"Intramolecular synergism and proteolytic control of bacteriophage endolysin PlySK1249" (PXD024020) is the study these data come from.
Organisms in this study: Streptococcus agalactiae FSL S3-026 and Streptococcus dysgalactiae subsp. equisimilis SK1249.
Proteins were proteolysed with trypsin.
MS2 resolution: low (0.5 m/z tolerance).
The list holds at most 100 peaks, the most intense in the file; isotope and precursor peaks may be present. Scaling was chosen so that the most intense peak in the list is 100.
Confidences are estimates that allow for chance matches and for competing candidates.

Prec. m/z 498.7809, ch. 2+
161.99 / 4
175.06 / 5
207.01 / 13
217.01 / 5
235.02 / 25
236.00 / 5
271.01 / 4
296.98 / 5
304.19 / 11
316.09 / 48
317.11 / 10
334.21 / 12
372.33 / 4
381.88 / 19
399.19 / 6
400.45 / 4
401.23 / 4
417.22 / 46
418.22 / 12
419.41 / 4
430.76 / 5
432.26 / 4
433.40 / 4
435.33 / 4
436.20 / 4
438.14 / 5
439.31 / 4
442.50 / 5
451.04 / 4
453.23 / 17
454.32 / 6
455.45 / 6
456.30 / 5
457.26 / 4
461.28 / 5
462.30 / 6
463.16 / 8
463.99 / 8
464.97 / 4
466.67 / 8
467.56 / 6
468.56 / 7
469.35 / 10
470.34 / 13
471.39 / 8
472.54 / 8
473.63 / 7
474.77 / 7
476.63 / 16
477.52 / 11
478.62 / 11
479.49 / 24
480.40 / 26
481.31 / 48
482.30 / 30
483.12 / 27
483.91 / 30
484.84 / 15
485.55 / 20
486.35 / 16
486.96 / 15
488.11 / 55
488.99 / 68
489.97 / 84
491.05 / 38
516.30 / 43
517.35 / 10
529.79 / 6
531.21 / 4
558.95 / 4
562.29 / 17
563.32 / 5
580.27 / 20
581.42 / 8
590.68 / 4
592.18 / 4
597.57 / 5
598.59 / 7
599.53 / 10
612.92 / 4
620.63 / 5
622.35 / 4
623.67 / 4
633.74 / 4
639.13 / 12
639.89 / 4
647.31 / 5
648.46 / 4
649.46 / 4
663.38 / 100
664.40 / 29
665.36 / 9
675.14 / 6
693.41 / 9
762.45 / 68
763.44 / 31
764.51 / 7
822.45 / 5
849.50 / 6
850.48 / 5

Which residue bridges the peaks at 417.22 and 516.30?
Taking the difference yields 99.08, in agreement with valine (V), residue mass 99.07.

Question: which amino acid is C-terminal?
Arginine, written R.

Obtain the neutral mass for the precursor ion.
995.547 Da; that is (m/z − 1.00728) times 2.

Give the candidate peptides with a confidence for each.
{"FSVFVIER": "99%"}

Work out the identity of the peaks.
m/z 175.06: y1
m/z 207.01: a2
m/z 217.01: b2-H2O
m/z 235.02: b2
m/z 304.19: y2
m/z 316.09: b3-H2O
m/z 334.21: b3
m/z 381.88: y6^2+
m/z 399.19: y3-H2O
m/z 417.22: y3
m/z 418.22: y3 iso1
m/z 453.23: a4
m/z 463.16: b4-H2O
m/z 481.31: b4
m/z 489.97: precursor-H2O^2+
m/z 516.30: y4
m/z 517.35: y4 iso1
m/z 562.29: b5-H2O
m/z 563.32: b5-H2O iso1
m/z 580.27: b5
m/z 581.42: b5 iso1
m/z 663.38: y5
m/z 664.40: y5 iso1
m/z 693.41: b6
m/z 762.45: y6
m/z 763.44: y6 iso1
m/z 822.45: b7
m/z 849.50: y7

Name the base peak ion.
What appears at m/z 663.38 is y5, namely the last 5 residues (FVIER), charge 1+.

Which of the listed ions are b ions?
b2, b3, b4, b5, b6 and b7.

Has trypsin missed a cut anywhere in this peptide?
Zero.